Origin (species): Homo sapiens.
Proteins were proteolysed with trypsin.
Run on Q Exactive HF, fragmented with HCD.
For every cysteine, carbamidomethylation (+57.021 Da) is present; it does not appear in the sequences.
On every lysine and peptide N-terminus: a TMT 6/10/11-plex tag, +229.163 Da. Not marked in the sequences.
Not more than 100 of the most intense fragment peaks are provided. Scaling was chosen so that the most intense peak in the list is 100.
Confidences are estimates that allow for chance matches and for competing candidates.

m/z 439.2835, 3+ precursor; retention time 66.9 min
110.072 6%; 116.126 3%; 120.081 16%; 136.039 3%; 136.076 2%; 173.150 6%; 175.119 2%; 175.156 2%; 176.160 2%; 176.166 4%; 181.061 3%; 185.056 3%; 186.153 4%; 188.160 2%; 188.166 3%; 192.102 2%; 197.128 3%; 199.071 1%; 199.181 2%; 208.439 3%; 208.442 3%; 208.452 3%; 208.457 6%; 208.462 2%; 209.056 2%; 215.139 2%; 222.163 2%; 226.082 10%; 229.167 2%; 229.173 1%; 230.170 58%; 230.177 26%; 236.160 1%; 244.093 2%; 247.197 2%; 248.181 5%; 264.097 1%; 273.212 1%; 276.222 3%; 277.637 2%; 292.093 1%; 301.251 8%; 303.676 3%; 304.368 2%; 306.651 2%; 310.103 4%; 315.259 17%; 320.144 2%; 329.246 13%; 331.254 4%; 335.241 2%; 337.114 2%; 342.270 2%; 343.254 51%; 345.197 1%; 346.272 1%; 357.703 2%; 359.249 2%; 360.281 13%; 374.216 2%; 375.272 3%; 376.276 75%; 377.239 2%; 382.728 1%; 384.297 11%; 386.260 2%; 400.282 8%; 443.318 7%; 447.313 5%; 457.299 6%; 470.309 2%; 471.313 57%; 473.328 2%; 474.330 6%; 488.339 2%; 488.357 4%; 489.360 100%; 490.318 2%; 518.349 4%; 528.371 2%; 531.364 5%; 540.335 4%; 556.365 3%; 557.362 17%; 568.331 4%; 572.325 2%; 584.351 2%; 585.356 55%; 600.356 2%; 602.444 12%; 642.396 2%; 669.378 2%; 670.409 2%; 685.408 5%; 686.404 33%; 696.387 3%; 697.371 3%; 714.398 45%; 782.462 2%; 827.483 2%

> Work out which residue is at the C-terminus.
That is lysine (K).

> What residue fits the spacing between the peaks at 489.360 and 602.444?
The observed gap, 113.084, agrees with the residue mass of leucine or isoleucine (L/I), 113.084.

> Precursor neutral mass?
The value is 1314.829 Da, the product of (m/z − 1.00728) and 3.

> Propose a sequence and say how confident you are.
LQNEILK
How sure: almost certain, 99%
Alternatives: none close

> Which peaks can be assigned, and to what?
  489.360 y2
  376.276 y1
  230.170 tag ion
  471.313 b2
  585.356 b3
  343.254 b1
  714.398 b4
  686.404 a4
  315.259 a1
  557.362 a3
  602.444 y3
  226.082 int. NE-H2O
  443.318 a2
  568.331 b3-NH3
  696.387 b4-H2O
  697.371 b4-NH3
  827.483 b5
  244.093 int. NE
  359.249 y1-NH3

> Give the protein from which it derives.
Cytoskeleton-associated protein 4 (CKAP4, Q07065), residues 207 to 213.

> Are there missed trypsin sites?
Count: 0.